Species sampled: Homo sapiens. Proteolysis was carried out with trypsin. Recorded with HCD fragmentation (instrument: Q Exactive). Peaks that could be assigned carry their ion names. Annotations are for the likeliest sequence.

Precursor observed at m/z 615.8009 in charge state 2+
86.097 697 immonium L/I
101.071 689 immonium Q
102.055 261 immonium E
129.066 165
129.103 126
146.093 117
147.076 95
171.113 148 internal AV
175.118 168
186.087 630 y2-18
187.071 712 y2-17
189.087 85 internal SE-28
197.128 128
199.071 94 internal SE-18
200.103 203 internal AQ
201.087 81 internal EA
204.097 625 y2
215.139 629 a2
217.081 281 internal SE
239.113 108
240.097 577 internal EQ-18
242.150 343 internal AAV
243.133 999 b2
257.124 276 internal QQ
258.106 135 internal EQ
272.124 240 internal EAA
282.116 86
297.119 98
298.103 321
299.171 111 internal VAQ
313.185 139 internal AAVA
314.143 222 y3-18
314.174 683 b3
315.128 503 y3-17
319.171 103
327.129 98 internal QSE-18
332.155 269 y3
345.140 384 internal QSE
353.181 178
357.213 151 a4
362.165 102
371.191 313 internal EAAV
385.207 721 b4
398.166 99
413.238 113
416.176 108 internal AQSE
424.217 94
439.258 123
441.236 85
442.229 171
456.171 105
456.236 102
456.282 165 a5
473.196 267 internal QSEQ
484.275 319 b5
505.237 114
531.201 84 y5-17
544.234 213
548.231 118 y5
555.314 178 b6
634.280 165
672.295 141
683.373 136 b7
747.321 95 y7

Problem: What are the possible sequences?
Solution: LEAAVAQSEQQG
Match confidence: high, 99%

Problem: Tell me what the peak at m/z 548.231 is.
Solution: At m/z 548.231: y5, corresponding to the last 5 residues (SEQQG), charge 1+.

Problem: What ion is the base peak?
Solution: m/z 243.133 corresponds to b2, i.e. the first 2 residues (LE), charge 1+.